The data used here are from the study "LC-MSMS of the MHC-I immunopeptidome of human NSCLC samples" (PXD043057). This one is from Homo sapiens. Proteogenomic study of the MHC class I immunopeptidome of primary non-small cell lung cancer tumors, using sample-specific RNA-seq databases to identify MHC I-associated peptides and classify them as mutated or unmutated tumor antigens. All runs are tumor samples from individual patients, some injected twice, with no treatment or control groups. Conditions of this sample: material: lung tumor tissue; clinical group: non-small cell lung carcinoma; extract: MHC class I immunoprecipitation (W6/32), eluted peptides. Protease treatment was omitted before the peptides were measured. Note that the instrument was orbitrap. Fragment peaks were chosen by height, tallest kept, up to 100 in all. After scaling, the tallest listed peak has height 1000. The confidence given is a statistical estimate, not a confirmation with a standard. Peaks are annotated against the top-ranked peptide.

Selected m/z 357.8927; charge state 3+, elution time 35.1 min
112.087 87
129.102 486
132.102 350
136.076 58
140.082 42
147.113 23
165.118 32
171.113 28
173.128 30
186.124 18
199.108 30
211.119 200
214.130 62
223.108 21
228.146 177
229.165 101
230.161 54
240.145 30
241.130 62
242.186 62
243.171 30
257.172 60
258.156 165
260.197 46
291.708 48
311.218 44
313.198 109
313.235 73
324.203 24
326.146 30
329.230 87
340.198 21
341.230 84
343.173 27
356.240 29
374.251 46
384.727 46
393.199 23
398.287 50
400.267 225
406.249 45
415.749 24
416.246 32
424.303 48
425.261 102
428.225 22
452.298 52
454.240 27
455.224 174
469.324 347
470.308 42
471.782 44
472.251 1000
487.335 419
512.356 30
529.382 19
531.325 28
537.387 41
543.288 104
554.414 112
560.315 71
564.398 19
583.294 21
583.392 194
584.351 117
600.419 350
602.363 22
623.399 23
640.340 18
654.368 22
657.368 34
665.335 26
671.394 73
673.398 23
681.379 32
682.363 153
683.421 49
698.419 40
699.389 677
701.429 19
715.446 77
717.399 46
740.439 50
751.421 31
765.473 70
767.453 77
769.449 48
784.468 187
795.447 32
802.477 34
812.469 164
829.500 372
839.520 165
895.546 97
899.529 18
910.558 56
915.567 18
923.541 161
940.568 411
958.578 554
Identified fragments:
* 132.102 = y1 +L
* 260.197 = y2 +K
* 529.382 = y4 +RL
* 600.419 = y5 +A
* 715.446 = y6 +D
* 915.567 = y8 +TV
* 258.156 = b2 +RT
* 472.251 = b4 +VD
* 543.288 = b5 +A
* 699.389 = b6 +R
* 812.469 = b7 +L
* 940.568 = b8 +K
* 242.186 = y2-H2O
* 243.171 = y2-NH3
* 512.356 = y4-NH3
* 583.392 = y5-NH3
* 698.419 = y6-NH3
* 240.145 = b2-H2O
* 241.130 = b2-NH3
* 340.198 = b3-NH3
* 454.240 = b4-H2O
* 455.224 = b4-NH3
* 681.379 = b6-H2O
* 682.363 = b6-NH3
* 795.447 = b7-NH3
* 923.541 = b8-NH3
* 230.161 = a2
* 329.230 = a3
* 671.394 = a6
* 228.146 = int AR
* 341.230 = int ARL
* 343.173 = int DAR
* 398.287 = int RLK
* 469.324 = int ARLK
* 112.087 = immonium R-NH3
Interpretation: RTVDARLKL, high, 99%
Modified residues: none; Molecular formula: C46H86N16O13; Precursor mass error: +0.2 ppm; Backbone bonds with an ion: 8 of 8; Taxon: Homo sapiens; Order not fixed by the main ion series: none